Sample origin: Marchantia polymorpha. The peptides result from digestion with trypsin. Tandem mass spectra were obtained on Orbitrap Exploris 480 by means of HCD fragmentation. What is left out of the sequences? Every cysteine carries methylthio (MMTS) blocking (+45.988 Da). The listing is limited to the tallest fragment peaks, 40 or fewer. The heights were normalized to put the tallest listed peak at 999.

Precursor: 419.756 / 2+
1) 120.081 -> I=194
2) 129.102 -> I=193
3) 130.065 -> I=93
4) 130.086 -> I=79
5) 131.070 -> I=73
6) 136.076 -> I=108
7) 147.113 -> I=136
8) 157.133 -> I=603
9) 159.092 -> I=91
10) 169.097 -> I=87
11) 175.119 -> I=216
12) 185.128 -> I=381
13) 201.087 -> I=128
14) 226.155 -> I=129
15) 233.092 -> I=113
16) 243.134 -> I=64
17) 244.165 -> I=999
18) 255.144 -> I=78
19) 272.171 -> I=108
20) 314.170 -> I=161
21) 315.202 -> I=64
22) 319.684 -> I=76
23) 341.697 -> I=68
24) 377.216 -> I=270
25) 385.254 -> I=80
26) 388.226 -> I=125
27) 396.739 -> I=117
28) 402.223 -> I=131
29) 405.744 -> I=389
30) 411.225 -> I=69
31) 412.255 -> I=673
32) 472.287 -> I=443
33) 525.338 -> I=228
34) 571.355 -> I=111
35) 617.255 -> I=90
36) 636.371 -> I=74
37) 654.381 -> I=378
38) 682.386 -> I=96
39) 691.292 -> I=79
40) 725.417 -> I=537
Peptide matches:
#1 LAELPAPK | 99%
Molecular formula: C39H67N9O11; Calculated mass: 837.4960 Da; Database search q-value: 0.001; Protein's organism: Marchantia polymorpha; Neutral mass: 837.497 Da; Residues the ladder does not order: none
Ion assignments: y(1)-18 at 129.102, y(1)-17 at 130.086, y(1) at 147.113, a(2) at 157.133, internal PA at 169.097, b(2) at 185.128, internal AE at 201.087, y(2)-18 at 226.155, internal EL at 243.134, y(2) at 244.165, b(3) at 314.170, y(3) at 315.202, internal AELP at 411.225, y(4) at 412.255, y(5) at 525.338, y(6)-18 at 636.371, y(6) at 654.381, y(7) at 725.417